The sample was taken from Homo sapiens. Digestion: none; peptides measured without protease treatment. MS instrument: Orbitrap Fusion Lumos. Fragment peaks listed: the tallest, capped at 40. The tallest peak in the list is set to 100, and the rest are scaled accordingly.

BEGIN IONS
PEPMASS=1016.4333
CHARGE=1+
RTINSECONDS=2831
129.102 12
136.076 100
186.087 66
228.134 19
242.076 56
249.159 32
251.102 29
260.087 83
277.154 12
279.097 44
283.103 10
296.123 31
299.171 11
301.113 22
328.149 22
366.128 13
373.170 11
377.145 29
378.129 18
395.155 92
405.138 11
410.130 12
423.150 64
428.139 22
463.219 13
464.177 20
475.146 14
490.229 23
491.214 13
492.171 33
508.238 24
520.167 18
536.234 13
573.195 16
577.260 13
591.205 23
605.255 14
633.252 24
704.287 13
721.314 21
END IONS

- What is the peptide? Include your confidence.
  GSDYINANY (high, 99%)

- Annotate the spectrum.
  136.08 → imm Y
395.16 → a4
260.09 → b3
423.15 → b4
296.12 → y2
633.25 → b6-17
508.24 → a5
721.31 → b7
464.18 → y4-17
536.23 → b5
366.13 → internal SDY
704.29 → b7-17
577.26 → y5-17
405.14 → b4-18
299.17 → internal INA